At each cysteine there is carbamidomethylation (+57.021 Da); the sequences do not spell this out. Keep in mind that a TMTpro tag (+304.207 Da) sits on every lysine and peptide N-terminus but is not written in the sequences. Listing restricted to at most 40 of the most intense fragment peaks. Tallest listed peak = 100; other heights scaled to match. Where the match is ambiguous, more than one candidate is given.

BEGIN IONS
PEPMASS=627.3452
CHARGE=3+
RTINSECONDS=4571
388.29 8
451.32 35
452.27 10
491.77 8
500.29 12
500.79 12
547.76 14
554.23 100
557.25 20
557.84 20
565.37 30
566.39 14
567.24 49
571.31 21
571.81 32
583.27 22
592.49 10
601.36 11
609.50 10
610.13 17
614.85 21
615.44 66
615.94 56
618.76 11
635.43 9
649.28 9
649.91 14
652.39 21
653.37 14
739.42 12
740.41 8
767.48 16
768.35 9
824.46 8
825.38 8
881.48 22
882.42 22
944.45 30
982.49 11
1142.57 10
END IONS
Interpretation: WLYGGPYSSNK
Confidence: 0.99
PTMs: only the fixed ones
Formula: C76[13C]14H132N16[15N]4O23
Monoisotopic mass: 1879.0125 Da
Mass error: +0.7 ppm
Explained intensity: 33%
Bond coverage: 7 of 10
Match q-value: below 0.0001
From protein: Secreted protein (KY5_5677c, A0A291QGY2)
Protein positions: 95-105
Taxon: Streptomyces formicae
Precursor neutral mass: 1879.014 Da
Fragment ions:
- y1, 451.32
- y1 13C, 452.27
- y6^2+, 500.29
- y8^2+, 557.25
- y2, 565.37
- y2 13C, 566.39
- b7^2+, 571.31
- b8^2+, 614.85
- b9-H2O^2+, 649.28
- y3, 652.39
- y4, 739.42
- b3, 767.48
- b3 13C, 768.35
- b4, 824.46
- b5, 881.48
- y6-NH3, 982.49

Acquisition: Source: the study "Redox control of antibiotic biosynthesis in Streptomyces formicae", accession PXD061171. Organism: Streptomyces formicae. Conditions of this sample: material: whole-cell biomass; medium: SFM agar; time: 5 days growth. Protease for the digest: trypsin. Fragmentation was carried out by CID, with Orbitrap Eclipse as the instrument. Fragment tolerance: 0.5 m/z.